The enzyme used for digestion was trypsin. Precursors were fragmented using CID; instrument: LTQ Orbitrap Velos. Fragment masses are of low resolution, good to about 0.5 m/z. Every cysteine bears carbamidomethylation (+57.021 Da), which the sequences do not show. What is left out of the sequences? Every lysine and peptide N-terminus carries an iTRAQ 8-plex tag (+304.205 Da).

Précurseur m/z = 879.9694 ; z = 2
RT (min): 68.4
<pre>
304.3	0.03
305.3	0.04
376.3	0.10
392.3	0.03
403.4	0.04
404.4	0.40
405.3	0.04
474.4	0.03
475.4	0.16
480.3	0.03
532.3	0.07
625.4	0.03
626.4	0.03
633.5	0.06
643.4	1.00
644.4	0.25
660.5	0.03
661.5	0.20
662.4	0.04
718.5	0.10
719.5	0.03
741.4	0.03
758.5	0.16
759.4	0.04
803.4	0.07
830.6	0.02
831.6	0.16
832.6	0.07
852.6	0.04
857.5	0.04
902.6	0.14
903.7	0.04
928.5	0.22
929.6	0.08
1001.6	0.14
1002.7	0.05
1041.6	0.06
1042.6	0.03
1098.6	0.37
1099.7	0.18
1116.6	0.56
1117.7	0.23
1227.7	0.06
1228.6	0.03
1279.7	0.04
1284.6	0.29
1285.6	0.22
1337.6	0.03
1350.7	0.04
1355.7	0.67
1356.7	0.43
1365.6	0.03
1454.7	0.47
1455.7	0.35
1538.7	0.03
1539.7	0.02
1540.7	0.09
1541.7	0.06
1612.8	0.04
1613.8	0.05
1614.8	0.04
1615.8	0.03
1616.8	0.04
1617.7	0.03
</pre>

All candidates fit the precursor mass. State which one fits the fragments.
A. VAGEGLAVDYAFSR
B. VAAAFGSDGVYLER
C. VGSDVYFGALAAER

Answer: A

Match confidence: 0.99
Assignments: y5 (643.4) | y13 (1355.7) | b9 (1116.6) | y13 isotope (1356.7) | b1 (404.4) | y10 (1098.6) | y12 (1284.6) | y5 isotope (644.4) | b9 isotope (1117.7) | y12 isotope (1285.6) | y8 (928.5) | b4 (661.5) | y10 isotope (1099.7) | y6 (758.5) | b2 (475.4) | b6 (831.6) | b8 (1001.6) | b7 (902.6) | a1 (376.3) | b5 (718.5) | y8 isotope (929.6) | b3 (532.3) | b6 isotope (832.6) | y11 (1227.7) | y9 (1041.6) | a4 (633.5) | b8 isotope (1002.7) | b10 (1279.7) | b11 (1350.7) | b7 isotope (903.7) | y6 isotope (759.4) | y7 (857.5) | b4 isotope (662.4) | b1 isotope (405.3) | y11 isotope (1228.6) | y5-17 (626.4) | y4 (480.3) | y5-18 (625.4) | b5 isotope (719.5) | y3-17 (392.3) | y9 isotope (1042.6) | y6-17 (741.4)